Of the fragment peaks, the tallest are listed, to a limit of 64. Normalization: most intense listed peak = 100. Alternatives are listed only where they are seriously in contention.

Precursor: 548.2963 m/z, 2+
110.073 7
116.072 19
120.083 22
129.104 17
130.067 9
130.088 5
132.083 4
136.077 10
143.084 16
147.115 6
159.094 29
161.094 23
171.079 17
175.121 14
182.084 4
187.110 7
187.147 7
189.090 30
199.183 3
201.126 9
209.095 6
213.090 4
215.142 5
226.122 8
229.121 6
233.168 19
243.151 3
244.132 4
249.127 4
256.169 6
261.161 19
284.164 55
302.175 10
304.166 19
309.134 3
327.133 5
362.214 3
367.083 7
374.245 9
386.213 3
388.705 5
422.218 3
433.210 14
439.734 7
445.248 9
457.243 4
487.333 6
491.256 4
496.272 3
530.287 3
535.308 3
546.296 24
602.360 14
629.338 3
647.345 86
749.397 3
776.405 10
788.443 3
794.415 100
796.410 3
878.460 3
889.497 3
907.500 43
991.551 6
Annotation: 794.415 [y(6)], 647.345 [y(5)], 284.164 [b(3)-H2O], 907.500 [y(7)], 189.090 [b(2)], 546.296 [y(4)], 161.094 [a(2)], 120.083 [immonium F], 304.166 [y(2)], 171.079 [b(2)-H2O], 175.121 [y(1)], 433.210 [y(3)], 302.175 [b(3)], 776.405 [y(6)-H2O], 445.248 [y(7)-H2O 2+], 187.147 [TL-CO internal], 388.705 [y(6)-H2O 2+], 215.142 [TL internal], 249.127 [FT internal], 491.256 [FTLE internal], 362.214 [TLF internal], 889.497 [y(7)-H2O], 629.338 [y(5)-H2O]
Plausible peptides:
1. STLFTLEER - 99%
PTMs: none | Molecular formula: C48H78N12O17 | Calculated mass: 1094.5608 Da | Precursor error: +15.7 ppm | Backbone bonds with an ion: 7 of 8 | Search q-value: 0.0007 | Taxon: Brochothrix thermosphacta
Probably mixed in: NKDVIGNHIPDNSWDILNK/4 at m/z 548.79, with 147.115 [y(1)], 261.161 [y(2)], 374.245 [y(3)], 487.333 [y(4)], 602.360 [y(5)], 788.443 [y(6)], 878.460 [b(8)], 991.551 [b(9)]

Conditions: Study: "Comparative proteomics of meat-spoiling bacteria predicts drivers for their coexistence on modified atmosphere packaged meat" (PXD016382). The sample: material: bacterial cells; medium: meat simulation medium; time: exponential growth phase. Proteolytic enzyme: trypsin. Spectra from Q Exactive HF-X, fragmentation method HCD.